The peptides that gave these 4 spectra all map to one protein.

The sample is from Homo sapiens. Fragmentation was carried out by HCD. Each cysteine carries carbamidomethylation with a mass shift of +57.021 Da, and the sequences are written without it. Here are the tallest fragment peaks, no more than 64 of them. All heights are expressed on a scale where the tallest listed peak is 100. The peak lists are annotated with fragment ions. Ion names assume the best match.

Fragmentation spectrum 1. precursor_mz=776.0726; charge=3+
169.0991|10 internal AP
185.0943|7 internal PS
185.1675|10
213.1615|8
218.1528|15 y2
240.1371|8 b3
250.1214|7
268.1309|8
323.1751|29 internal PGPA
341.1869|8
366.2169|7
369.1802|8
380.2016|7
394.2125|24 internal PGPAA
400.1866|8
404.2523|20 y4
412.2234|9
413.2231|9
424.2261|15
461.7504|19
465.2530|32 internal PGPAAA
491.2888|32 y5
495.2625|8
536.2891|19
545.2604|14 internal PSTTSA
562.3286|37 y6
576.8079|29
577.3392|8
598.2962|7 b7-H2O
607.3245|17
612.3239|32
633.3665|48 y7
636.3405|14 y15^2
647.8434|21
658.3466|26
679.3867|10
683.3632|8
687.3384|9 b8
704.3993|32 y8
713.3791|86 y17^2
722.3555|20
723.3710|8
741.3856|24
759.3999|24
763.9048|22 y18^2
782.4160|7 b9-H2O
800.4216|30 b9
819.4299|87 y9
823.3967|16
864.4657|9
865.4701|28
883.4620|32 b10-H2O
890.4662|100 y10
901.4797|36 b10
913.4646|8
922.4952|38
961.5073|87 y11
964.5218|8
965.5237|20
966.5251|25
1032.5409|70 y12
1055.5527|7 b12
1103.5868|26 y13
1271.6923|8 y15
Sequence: AAPSTTSALTPGPAAAAADAAASSVAK
Match probability: 98%

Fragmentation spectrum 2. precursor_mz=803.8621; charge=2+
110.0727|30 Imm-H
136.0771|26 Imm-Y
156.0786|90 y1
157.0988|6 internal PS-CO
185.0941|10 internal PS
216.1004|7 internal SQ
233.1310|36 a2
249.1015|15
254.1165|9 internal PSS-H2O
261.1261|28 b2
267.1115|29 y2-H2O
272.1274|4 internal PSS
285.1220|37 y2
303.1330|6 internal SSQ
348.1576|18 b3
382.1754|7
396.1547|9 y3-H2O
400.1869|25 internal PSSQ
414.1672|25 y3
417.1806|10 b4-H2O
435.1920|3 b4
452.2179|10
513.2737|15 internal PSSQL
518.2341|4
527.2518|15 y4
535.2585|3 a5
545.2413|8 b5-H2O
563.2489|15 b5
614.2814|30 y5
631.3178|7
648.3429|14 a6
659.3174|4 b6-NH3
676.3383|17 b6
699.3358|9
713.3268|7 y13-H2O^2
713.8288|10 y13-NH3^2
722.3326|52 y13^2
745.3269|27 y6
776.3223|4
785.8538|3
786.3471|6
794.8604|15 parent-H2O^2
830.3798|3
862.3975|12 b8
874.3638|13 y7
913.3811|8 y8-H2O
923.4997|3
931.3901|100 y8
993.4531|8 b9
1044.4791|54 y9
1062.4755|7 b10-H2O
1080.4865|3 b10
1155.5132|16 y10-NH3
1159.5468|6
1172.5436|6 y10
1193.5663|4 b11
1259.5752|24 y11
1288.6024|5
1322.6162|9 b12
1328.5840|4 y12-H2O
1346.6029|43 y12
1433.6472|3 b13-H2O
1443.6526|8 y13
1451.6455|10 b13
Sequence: YPSSQLGEMSLEEH
Match probability: 99%

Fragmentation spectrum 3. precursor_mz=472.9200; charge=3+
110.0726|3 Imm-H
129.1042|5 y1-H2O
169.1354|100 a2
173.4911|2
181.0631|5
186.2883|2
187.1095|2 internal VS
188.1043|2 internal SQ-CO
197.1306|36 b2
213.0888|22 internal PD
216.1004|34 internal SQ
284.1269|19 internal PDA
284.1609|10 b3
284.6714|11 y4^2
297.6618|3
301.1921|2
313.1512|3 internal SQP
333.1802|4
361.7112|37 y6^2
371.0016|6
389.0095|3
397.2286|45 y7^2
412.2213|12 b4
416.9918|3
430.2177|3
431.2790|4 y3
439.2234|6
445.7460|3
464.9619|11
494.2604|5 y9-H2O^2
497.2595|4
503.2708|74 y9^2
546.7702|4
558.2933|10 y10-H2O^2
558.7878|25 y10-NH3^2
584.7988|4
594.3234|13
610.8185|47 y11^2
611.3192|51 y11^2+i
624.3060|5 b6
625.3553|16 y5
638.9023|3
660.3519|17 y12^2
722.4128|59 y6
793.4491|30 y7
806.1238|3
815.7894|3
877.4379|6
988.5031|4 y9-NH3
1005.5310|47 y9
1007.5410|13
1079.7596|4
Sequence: PVSQPDAPGHQRK
Match probability: 99%

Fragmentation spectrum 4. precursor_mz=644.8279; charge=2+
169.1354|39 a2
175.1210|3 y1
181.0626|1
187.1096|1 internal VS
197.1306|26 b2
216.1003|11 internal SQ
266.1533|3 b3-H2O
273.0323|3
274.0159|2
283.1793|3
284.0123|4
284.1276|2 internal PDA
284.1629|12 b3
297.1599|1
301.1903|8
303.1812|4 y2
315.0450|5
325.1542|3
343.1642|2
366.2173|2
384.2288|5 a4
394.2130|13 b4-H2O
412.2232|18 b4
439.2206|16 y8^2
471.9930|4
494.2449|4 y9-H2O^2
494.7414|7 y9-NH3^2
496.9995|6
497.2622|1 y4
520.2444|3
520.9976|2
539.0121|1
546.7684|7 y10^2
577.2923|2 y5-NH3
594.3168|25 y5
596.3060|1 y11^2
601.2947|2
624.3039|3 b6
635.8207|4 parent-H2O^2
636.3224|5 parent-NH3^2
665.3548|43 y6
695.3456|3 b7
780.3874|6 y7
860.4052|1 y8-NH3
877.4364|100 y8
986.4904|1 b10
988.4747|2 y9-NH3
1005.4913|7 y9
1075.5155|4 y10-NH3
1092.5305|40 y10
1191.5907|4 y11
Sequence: PVSQPDAPGHQR
Match probability: 99%

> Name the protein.
Vascular endothelial growth factor B (VEGFB, P49765).

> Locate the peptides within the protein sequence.
PVSQPDAPGHQR (22-33), PVSQPDAPGHQRK (22-34), YPSSQLGEMSLEEH (106-119), AAPSTTSALTPGPAAAAADAAASSVAK (178-204).

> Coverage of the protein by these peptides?
Coverage 26% (54/207 residues).